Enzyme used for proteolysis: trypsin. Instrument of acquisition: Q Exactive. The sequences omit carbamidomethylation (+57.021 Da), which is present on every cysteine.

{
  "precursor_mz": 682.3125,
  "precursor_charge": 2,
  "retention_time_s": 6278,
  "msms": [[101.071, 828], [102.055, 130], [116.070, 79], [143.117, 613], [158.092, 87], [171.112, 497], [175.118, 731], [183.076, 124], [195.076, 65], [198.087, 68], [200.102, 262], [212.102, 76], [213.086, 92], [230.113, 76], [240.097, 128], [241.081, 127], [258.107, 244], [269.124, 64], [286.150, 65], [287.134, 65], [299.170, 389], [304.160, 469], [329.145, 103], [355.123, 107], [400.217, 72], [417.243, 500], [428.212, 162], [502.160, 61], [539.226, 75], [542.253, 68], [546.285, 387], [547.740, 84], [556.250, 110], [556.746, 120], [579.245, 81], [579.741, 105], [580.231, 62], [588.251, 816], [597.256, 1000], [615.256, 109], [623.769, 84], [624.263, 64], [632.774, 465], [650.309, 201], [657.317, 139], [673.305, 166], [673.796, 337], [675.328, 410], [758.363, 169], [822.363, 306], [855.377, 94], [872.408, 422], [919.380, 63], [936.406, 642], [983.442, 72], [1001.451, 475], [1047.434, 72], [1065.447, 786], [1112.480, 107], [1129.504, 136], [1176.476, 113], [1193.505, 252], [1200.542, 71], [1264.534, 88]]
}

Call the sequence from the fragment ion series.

A precursor at m/z 682.3125 with charge 2+ means a neutral mass of 1362.610 Da.

y fragments, read from the C-terminus, starting with one water and one proton (19.018):
y1 175.118: +156.100 = R
y2 304.160: +129.042 = E
y3 417.243: +113.083 = L/I
y4 546.285: +129.042 = E
y5 675.328: +129.043 = E
y6 822.363: +147.035 = M(+15.99)
y7 936.406: +114.043 = N
y8 1065.447: +129.041 = E
y9 1193.505: +128.058 = Q
y10 1264.534: +71.029 = A
Taking the last y ion from MH+ leaves 99.08 = V

b ions read from the N-terminal end; the starting point is a proton (1.007):
b2 171.112: +170.105 = possibly A + V, or G + L/I (order not shown)
b3 299.170: +128.058 = Q
b4 428.212: +129.042 = E
b5 542.253: +114.041 = N

Peptide matched to the spectrum: VAQENM[Oxidation]EEIER, computed mass 1362.609 Da. Note that the steps do not separate L from I.

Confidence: very strong
Fragment matches:
597.26	y9++
101.07	imm. Q
588.25	y9-H2O++
1065.45	y8+
175.12	y1+
936.41	y7+
143.12	a2+
417.24	y3+
171.11	b2+
1001.45	y8-CH4SO+
304.16	y2+
632.77	y10++
872.41	y7-CH4SO+
675.33	y5+
299.17	b3+
546.29	y4+
673.80	parent-NH3++
822.36	y6+
200.10	int AQ
1193.51	y9+
258.11	int QE
650.31	parent-CH4SO++
758.36	y6-CH4SO+
673.31	parent-H2O++
428.21	b4+
657.32	y5-H2O+
1129.50	y9-CH4SO+
102.06	imm. E
240.10	int QE-H2O
1176.48	y9-NH3+
329.15	int AQE
1264.53	y10+
158.09	y1-NH3+
623.77	y10-H2O++
230.11	int QE-CO
1047.43	y8-H2O+
400.22	y3-NH3+
1200.54	y10-CH4SO+
542.25	b5+
286.15	y2-H2O+
287.13	y2-NH3+
624.26	y10-NH3++
919.38	y7-NH3+